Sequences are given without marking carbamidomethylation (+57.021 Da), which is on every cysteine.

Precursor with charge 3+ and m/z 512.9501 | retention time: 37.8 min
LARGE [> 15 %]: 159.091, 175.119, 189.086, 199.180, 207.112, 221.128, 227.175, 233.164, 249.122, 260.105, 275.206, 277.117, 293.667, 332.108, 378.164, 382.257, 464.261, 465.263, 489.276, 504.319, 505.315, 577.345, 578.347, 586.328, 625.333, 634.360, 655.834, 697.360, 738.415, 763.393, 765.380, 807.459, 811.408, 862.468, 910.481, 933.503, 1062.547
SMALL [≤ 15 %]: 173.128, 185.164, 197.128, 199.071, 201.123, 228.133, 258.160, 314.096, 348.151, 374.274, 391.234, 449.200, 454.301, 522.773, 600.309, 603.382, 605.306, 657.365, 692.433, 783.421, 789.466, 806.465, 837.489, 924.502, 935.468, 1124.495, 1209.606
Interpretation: LLTFEAVEEMVKK - 99%
Chemical formula: C70H117N15O21S
Share of listed intensity explained: 31%
Backbone bonds with an ion: 10 of 12
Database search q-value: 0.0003
Source protein: Chorismate mutase (LOC107788688, A0A1S3ZNK5)
Assigned peaks:
- 199.18: a2
- 1062.55: y9
- 933.50: y8
- 763.39: y6
- 862.47: y7
- 227.18: b2
- 634.36: y5
- 655.83: y11^2
- 275.21: y2
- 378.16: TFE internal
- 505.32: y4
- 522.77: y9-H2O^2
- 605.31: y10^2
- 449.20: TFEA internal
- 1209.61: y10
- 374.27: y3
- 348.15: FEA internal

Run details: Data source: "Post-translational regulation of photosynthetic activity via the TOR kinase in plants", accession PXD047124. Source organism: Nicotiana benthamiana. Enzyme: trypsin. MS2 spectra: HCD, acquired on Q Exactive.